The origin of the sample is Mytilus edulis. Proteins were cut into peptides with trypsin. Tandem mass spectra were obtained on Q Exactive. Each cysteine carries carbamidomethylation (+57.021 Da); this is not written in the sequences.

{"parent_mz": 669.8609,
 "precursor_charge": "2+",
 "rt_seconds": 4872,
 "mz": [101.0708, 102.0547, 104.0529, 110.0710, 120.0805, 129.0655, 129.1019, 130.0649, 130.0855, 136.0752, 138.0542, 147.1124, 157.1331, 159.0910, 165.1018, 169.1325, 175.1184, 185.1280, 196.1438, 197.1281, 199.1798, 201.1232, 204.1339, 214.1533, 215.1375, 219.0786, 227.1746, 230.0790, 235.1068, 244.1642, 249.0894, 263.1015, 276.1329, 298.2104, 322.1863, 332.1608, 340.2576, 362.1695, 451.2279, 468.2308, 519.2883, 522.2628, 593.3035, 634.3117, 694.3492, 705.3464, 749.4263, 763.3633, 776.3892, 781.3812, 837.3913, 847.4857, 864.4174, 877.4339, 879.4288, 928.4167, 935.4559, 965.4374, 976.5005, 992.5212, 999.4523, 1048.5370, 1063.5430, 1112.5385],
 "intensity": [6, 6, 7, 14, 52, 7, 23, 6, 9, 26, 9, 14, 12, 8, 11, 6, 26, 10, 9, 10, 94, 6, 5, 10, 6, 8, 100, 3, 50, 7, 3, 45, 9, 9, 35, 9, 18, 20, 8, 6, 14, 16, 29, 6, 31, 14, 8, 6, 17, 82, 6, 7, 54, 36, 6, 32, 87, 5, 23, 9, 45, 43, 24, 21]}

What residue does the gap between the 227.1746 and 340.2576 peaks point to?
The distance between the peaks is 113.0830, which fits the residue mass of leucine or isoleucine (L/I), 113.0841.

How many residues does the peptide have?
It has 12 residues.

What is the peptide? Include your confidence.
LLLAM(+15.99)STAAEFR [99%]

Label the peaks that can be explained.
y1+ (175.1184), y2+ (322.1863), y3+ (451.2279), y4+ (522.2628), y5+ (593.3035), y6+ (694.3492), y7+ (781.3812), y8+ (928.4167), y9+ (999.4523), y10+ (1112.5385), b2+ (227.1746), b3+ (340.2576), y7-H2O+ (763.3633), y8-CH4SO+ (864.4174), y9-CH4SO+ (935.4559), y10-CH4SO+ (1048.5370), a2+ (199.1798), internal LA-CO (157.1331), internal LA (185.1280), internal AM(+15.99) (219.0786), internal LLA (298.2104), internal LAM(+15.99) (332.1608), imm. E (102.0547), imm. M (104.0529), imm. F (120.0805)
Likely co-fragmented peptide: DFVVTAADTATAR, charge 2, m/z 669.34; its peaks: b2+ (263.1015), b3+ (362.1695), y5+ (519.2883), y6+ (634.3117), y7+ (705.3464), y8+ (776.3892), y9+ (877.4339), y10+ (976.5005)